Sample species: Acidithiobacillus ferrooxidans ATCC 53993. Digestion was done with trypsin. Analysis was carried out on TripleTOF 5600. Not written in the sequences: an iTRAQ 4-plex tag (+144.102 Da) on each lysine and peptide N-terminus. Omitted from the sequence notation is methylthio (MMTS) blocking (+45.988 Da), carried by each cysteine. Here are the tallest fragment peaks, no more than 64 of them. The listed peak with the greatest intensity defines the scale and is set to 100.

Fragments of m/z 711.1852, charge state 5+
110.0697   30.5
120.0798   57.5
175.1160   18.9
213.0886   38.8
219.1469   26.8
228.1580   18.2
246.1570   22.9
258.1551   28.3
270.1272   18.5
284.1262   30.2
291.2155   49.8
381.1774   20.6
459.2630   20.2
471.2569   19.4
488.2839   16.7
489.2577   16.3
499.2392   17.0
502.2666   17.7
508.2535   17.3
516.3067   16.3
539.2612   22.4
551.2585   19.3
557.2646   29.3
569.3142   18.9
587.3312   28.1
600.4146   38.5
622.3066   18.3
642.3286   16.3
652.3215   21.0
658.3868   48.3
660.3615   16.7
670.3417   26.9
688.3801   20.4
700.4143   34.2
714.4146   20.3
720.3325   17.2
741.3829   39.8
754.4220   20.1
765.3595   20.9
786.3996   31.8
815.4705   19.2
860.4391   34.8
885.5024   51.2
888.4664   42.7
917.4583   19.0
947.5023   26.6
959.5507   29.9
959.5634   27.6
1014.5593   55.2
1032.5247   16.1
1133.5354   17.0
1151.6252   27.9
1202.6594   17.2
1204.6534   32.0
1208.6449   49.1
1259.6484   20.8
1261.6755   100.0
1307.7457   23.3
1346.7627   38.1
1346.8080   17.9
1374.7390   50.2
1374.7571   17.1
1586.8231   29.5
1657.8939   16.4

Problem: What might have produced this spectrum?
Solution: SLGGIKDMNGLPDAIFVIDVGHENIAVLEAR, 99%

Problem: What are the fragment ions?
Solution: 175.1160 is y1, 246.1570 is y2, 488.2839 is y4, 658.3868 is y6, 885.5024 is y8, 1014.5593 is y9, 1151.6252 is y10, 1208.6449 is y11, 459.2630 is b4, 959.5634 is b7, 1204.6534 is b9, 1261.6755 is b10, 1374.7571 is b11, 1586.8231 is b13, 1657.8939 is b14, 471.2569 is y4-NH3, 1032.5247 is y19-NH3++, 1346.7627 is a11, 110.0697 is imm(H), 120.0798 is imm(F)